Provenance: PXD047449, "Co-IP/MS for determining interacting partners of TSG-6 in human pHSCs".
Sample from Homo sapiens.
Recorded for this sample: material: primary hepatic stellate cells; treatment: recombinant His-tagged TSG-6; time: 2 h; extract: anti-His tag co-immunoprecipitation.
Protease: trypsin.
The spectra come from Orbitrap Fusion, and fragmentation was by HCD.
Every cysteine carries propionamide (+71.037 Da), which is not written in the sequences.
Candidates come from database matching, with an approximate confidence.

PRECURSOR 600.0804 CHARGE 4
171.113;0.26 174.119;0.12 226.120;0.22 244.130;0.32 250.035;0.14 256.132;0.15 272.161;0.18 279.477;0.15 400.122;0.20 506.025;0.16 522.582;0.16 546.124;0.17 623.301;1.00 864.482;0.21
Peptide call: AVTDKFLSAIVSSVDKIPYGMR
Conf.: tentative
Peak assignments: 171.113 [b2]; 244.130 [internal DK]; 272.161 [b3]; 623.301 [y5]; 864.482 [y7]